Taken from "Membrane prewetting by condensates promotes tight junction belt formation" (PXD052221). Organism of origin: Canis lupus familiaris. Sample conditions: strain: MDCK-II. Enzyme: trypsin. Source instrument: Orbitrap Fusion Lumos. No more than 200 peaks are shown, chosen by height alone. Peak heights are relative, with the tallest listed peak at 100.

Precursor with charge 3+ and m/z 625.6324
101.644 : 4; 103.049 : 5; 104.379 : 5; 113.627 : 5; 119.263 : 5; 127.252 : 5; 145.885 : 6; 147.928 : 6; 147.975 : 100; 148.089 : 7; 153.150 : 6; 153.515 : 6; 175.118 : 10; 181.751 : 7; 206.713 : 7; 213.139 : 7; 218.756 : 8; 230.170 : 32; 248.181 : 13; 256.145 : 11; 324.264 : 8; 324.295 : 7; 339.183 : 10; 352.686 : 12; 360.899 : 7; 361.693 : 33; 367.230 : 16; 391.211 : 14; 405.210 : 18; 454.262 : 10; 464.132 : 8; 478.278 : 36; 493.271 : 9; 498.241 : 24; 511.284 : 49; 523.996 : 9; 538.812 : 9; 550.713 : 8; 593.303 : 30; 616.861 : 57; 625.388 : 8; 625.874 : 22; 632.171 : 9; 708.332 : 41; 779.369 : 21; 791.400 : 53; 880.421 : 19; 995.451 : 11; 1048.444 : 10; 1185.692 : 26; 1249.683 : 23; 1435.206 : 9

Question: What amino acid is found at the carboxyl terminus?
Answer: Residue: arginine (R).

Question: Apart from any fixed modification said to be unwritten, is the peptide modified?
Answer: Yes - a TMT 6/10/11-plex tag on the N-terminus and deamidation on N11.

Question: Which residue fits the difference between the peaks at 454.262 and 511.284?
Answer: The step is 57.022; glycine (G) has residue mass 57.021 and matches it.

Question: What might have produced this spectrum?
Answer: [TMT6plex]-HSGPNSADTAN[Deamidated]DGFVR [99%]

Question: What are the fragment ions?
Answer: 175.118 y1, 230.170 tag ion, 256.145 b3^2+, 352.686 b5-18^2+, 361.693 b5^2+, 367.230 b1, 405.210 b6^2+, 454.262 b2, 478.278 y4, 493.271 b3-18, 498.241 b8^2+, 511.284 b3, 593.303 y5, 708.332 y6, 779.369 y7, 791.400 b6-18, 880.421 y8, 995.451 y9

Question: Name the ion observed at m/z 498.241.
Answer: mz=498.241; ion=b8^2+; description=the first 8 residues (HSGPNSAD), charge 2+

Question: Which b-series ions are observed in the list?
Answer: b1, b2, b3, b5, b6 and b8.

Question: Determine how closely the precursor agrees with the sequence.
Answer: That is an error of -0.2 ppm, since the calculated m/z is 625.6325.